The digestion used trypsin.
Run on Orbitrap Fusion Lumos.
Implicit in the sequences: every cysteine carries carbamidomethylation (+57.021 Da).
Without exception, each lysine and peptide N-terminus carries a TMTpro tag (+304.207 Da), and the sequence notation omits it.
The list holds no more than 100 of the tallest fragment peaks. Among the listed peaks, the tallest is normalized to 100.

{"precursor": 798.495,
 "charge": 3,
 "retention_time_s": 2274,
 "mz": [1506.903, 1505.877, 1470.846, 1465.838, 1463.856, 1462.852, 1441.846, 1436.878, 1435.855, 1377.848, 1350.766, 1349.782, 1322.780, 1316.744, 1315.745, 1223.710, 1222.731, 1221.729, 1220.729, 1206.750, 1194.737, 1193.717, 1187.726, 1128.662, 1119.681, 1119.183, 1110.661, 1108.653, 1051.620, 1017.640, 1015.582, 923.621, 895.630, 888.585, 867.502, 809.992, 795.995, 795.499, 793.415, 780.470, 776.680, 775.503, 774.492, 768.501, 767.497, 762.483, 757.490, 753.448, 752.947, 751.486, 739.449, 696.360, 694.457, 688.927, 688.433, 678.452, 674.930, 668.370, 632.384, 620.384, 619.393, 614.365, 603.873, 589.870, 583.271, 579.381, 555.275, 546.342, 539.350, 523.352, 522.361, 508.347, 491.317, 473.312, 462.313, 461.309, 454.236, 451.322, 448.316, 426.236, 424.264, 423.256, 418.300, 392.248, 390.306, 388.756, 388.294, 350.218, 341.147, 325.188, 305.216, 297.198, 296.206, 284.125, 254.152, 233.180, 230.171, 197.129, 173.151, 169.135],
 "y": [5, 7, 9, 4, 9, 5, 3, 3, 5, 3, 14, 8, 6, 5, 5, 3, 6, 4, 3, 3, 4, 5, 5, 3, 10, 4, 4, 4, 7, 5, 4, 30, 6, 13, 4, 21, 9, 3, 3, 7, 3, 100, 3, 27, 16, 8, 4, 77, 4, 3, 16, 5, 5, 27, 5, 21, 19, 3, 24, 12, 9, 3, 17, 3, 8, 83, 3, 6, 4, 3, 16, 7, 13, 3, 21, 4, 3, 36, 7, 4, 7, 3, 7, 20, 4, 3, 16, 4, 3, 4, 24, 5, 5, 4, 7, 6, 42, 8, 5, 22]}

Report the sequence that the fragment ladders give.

For precursor m/z 798.495 and charge 3+: neutral mass 2392.463 Da.

y fragments, read from the C-terminus, starting with one water and one proton (19.018):
y1 451.322: +432.304 = K(+304.21)
y2 522.361: +71.039 = A
y3 579.381: +57.020 = G
y4 678.452: +99.071 = V
y5 775.503: +97.051 = P
y6 888.585: +113.082 = L/I
y7 1017.640: +129.055 = E
y9 1187.726: +170.086 = a gap, perhaps A + V, or G + L/I
y? 1470.846: +283.120 = a gap, perhaps P + W
How far from the last y ion to MH+? 922.62 = a stretch of undetermined residues

b ladder (N-terminus first), start = proton (1.007):
b1 392.248: +391.241 = S with the terminal +304.21
b2 491.317: +99.069 = V
b3 923.621: +432.304 = K(+304.21)
b? 1206.750: +283.129 = a gap, perhaps P + W

That gives SVK[283.129 Da][170.086 Da]ELPVGAK; these steps do not settle the rest. Each L may be isoleucine.

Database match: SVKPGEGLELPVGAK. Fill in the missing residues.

The gap of 283.129 is PGE, calculated 283.117.
The gap of 170.086 is GL, calculated 170.106.
Whole peptide: calculated 2392.451 Da, measured 2392.463.

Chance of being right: 0.99
Annotated peaks: y1 (451.322), y2 (522.361), y3 (579.381), y4 (678.452), y5 (775.503), y6 (888.585), y7 (1017.640), y9 (1187.726), y12 (1470.846), b1 (392.248), b2 (491.317), b3 (923.621), b3^2 (462.313), b5^2 (539.350), b6 (1206.750), b6^2 (603.873), b7^2 (632.384), b8^2 (688.927), b9 (1505.877), b9^2 (753.448), b10^2 (809.992), b2-H2O (473.312), a3 (895.630), internal PV-CO (169.135), internal PV (197.129), internal PVG (254.152), internal PGE (284.125), internal PVGA (325.188), internal PGEG (341.147), internal PGEGLE (583.271), whole tag (305.216)